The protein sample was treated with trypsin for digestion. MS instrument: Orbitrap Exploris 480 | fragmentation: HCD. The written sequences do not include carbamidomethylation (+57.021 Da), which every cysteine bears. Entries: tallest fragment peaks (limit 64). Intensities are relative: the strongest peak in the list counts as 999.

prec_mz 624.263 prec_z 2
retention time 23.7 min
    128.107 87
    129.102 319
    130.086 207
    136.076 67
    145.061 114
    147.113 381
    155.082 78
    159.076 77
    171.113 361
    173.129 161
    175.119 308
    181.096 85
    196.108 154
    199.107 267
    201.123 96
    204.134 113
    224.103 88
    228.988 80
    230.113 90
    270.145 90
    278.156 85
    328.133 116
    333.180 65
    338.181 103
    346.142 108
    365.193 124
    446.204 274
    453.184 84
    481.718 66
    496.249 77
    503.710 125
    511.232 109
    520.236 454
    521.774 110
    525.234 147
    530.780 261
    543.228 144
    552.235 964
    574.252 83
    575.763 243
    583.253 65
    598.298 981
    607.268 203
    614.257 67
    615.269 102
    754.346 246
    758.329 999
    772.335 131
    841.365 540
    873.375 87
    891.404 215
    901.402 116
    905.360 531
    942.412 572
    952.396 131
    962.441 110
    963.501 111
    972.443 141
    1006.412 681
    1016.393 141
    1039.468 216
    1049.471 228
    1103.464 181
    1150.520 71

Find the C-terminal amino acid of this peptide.
R, arginine.

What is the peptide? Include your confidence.
GSPTM(ox)CPYYR
Certainty: 99%

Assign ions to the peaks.
y1+ = 175.119 | y2+ = 338.181 | y4+ = 598.298 | y5+ = 758.329 | y6+ = 905.360 | y6++ = 453.184 | y7+ = 1006.412 | y7++ = 503.710 | y8+ = 1103.464 | y8++ = 552.235 | b2+ = 145.061 | y6-CH4SO+ = 841.365 | y7-CH4SO+ = 942.412 | y8-CH4SO+ = 1039.468 | y8-CH4SO++ = 520.236 | y8-H2O++ = 543.228 | b3-H2O+ = 224.103 | int PTM(ox)-H2O = 328.133 | int PTM(ox) = 346.142 | immonium Y = 136.076

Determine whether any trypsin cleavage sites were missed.
Zero missed sites.